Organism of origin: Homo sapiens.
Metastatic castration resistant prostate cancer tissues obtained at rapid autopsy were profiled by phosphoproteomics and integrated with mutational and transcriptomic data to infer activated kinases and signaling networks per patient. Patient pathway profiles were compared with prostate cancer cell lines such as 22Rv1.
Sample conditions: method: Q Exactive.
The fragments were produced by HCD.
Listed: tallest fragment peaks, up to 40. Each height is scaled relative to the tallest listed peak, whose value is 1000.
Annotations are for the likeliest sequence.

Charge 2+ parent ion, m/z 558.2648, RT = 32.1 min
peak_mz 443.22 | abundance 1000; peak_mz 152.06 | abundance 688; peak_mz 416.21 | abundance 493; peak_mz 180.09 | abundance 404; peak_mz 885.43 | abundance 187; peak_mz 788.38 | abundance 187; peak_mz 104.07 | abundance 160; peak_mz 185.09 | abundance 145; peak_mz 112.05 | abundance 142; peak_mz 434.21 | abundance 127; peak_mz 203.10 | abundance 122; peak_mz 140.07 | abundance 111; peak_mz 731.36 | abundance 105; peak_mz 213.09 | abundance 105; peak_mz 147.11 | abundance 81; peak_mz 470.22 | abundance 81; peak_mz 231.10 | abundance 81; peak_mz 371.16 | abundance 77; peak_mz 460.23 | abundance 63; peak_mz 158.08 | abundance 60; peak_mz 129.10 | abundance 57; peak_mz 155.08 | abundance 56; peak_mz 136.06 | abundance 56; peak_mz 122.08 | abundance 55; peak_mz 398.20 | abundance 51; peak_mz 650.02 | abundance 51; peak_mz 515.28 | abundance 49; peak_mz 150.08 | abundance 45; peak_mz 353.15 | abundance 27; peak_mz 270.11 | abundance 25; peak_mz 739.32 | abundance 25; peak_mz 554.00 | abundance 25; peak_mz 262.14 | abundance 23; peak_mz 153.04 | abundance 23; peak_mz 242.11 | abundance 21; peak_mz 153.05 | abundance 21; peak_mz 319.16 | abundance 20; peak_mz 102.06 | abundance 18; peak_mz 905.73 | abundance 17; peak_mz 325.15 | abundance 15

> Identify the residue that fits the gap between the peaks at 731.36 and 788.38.
A residue mass of 57.02, that of glycine (G), matches the observed gap of 57.02.

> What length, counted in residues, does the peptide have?
11 residues.

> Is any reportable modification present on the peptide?
No reportable modification.

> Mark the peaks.
147.11 [y(1) +K]; 262.14 [y(2) +D]; 319.16 [y(3) +G]; 416.21 [y(4) +P]; 515.28 [y(5) +V]; 731.36 [y(7) +SE]; 788.38 [y(8) +G]; 885.43 [y(9) +P]; 443.22 [y(9)^2]; 231.10 [b(2) +ET]; 129.10 [y(1)-18]; 398.20 [y(4)-18]; 434.21 [y(9)-18^2]; 213.09 [b(2)-18]; 102.06 [a(1)]; 203.10 [a(2)]; 155.08 [internal-PG]; 242.11 [internal-PGS]; 270.11 [internal-PGD]; 371.16 [internal-PGSE]; 470.22 [internal-PGSEV]

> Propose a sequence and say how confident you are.
- ETPGSEVPGDK - 99%

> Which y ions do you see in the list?
y1, y2, y3, y4, y5, y7, y8 and y9.

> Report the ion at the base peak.
The signal at m/z 443.22 is annotated y(9)^2: the last 9 residues (PGSEVPGDK), charge 2+.